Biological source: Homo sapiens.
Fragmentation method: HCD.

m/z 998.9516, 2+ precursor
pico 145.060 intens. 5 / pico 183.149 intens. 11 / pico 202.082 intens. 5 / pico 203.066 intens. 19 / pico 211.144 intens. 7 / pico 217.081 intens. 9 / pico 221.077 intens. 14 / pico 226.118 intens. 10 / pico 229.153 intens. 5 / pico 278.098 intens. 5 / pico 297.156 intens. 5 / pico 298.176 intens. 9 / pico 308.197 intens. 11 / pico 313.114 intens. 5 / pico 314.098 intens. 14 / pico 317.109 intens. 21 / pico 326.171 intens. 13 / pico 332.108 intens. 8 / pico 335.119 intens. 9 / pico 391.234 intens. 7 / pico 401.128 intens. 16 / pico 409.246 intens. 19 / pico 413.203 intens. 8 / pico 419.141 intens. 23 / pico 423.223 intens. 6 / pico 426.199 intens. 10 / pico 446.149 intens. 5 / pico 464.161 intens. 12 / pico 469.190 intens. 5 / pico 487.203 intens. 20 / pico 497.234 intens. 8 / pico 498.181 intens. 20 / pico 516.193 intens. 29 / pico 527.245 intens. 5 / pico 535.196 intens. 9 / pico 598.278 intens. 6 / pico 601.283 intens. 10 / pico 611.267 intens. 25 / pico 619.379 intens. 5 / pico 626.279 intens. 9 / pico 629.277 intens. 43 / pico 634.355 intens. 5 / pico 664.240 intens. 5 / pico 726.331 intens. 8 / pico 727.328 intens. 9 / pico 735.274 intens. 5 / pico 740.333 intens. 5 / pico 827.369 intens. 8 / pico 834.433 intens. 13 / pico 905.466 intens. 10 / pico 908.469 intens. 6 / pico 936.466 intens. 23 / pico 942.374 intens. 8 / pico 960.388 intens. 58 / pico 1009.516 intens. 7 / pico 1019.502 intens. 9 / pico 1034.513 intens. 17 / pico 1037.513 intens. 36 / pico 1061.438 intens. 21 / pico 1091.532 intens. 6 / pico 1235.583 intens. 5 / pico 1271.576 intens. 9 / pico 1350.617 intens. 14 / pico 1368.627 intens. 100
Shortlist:
1. DSESPLPPLTPQAEAEGGSD (99%)
Elemental formula: C83H129N21O36
Mass error: -1.1 ppm
Protein: Beta-taxilin (TXLNB, Q8N3L3)
Protein positions: 551-570
Neutral mass: 1995.889 Da
Order taken from the database: D1-S2, P8-L9, P11-Q12, S19-D20
Peak labels: y2 +SD (221.077), y3 +G (278.098), y4 +G (335.119), y5 +E (464.161), y6 +A (535.196), y7 +E (664.240), y8 +A (735.274), y10 +PQ (960.388), y11 +T (1061.438), y13 +PL (1271.576), y14 +P (1368.627), b2 +DS (203.066), b3 +E (332.108), b4 +S (419.141), b5 +P (516.193), b6 +L (629.277), b7 +P (726.331), b9 +PL (936.466), b10 +T (1037.513), y4-H2O (317.109), y5-H2O (446.149), y10-H2O (942.374), y14-H2O (1350.617), b3-H2O (314.098), b4-H2O (401.128), b5-H2O (498.181), b6-H2O (611.267), b10-H2O (1019.502), a6 (601.283), a9 (908.469), a10 (1009.516), int GS (145.060), int PL-CO (183.149), int GGS (202.082), int PL (211.144), int SE (217.081), int PQ (226.118), int PQA (297.156), int SPL (298.176), int PLP (308.197), int PPLT (409.246), int PQAE (426.199), int PQAEA (497.234), int PLPPLT (619.379), int PQAEAE (626.279), int PPLTPQ (634.355)